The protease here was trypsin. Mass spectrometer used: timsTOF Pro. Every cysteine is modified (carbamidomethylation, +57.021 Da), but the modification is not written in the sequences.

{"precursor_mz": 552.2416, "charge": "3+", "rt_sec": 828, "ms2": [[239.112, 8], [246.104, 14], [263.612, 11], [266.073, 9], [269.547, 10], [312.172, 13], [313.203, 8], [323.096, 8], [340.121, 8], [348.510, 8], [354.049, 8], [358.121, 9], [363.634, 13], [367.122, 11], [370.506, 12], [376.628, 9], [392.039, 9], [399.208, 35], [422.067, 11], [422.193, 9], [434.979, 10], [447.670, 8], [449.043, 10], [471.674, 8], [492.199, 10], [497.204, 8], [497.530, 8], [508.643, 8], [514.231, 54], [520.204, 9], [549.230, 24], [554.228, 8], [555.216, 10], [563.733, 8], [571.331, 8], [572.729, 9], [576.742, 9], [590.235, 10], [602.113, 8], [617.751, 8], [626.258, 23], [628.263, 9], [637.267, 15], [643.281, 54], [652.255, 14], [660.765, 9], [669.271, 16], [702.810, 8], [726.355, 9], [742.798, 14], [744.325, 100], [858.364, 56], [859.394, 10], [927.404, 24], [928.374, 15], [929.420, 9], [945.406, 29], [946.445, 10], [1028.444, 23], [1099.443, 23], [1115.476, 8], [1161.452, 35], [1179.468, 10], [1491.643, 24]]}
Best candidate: VAFSASM(+15.99)SNTEDSHR (prob. 0.99)
Mods: oxidation on M7
Formula: C66H103N21O27S
Mass error: -1.4 ppm
Cleavages seen: 10 of 14
Measured neutral mass: 1653.703 Da
Peak identities: {"y2": 312.172, "internal DSH": 340.121, "y3": 399.208, "y4-NH3": 497.204, "y4": 514.231, "y10^2": 590.235, "y5-NH3": 626.258, "y12-CH4SO^2": 637.267, "y5": 643.281, "y12-NH3^2": 660.765, "y12^2": 669.271, "y13^2": 742.798, "y6": 744.325, "y7": 858.364, "y8-H2O": 927.404, "y8-NH3": 928.374, "y8": 945.406, "y10-H2O": 1161.452, "y10": 1179.468, "y14-CH4SO": 1491.643}